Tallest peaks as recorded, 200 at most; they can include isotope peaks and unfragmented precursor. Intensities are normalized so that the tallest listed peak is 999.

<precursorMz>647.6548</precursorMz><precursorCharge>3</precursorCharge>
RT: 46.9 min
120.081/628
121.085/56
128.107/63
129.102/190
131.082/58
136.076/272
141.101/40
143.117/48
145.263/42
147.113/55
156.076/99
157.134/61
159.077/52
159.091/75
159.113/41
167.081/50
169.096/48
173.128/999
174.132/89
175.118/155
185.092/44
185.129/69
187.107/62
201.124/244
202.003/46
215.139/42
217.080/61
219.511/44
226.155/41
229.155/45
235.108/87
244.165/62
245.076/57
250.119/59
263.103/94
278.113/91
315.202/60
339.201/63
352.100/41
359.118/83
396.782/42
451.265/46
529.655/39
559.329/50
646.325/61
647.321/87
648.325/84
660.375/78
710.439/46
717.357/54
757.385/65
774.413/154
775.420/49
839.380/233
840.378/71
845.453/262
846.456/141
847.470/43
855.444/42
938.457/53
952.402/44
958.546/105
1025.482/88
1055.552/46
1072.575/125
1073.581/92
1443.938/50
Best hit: SLFDENYNLANTQQRK (secure)
PTMs: none; Chemical formula: C83H129N25O29; Monoisotopic mass: 1939.9388 Da; Mass error: +1.9 ppm; Bonds covered: 8 of 15; Order not fixed by the main ion series: S1-L2, F3-Y7, Q13-R15
Assignments: 147.113 y1, 559.329 y4, 660.375 y5, 774.413 y6, 845.453 y7, 958.546 y8, 1072.575 y9, 201.124 b2, 129.102 y1-H2O, 757.385 y6-NH3, 1055.552 y9-NH3, 173.128 a2, 157.134 int(LA-CO), 185.129 int(LA), 217.080 int(DE-CO), 235.108 int(FD-CO), 245.076 int(DE), 250.119 int(NY-CO), 263.103 int(FD), 278.113 int(NY), 359.118 int(DEN), 120.081 imm F, 136.076 imm Y, 121.085 imm F 13C, 174.132 a2 13C, 775.420 y6 13C, 846.456 y7 13C, 1073.581 y9 13C

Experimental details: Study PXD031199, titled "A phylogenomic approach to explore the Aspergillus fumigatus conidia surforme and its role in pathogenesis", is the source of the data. Experimental condition: material: conidial surface peptides (trypsin shaving); medium: potato dextrose agar. Protease for the digest: trypsin. MS used: Q Exactive HF.